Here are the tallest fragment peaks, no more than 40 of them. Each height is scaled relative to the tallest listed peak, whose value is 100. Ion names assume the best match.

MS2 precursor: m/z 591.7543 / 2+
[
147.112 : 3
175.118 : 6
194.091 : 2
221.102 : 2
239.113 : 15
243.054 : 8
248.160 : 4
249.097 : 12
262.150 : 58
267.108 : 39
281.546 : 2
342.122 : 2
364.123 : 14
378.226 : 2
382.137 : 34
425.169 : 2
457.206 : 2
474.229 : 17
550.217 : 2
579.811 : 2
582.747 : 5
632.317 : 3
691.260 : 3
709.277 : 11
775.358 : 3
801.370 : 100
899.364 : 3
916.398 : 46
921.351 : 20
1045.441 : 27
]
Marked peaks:
mz,ion
801.370,y(7)
262.150,y(2)
916.398,y(8)
267.108,b(2)
382.137,b(3)
1045.441,y(9)
921.351,b(8)
474.229,y(4)
239.113,a(2)
364.123,b(3)-H2O
249.097,b(2)-H2O
709.277,b(6)
175.118,y(1)
582.747,p-H2O^2
691.260,b(6)-H2O
899.364,y(8)-NH3
457.206,y(4)-NH3
Top hit: HEDPTEPDSR (confident)
Elemental formula: C47H71N15O21
Calculated mass: 1181.4949 Da
Matched intensity: 92%
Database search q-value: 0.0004
Precursor neutral mass: 1181.494 Da
Residues the ladder does not order: P4-E6, P7-D8

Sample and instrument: The analysed material came from Arabidopsis thaliana. Digestion enzyme: trypsin.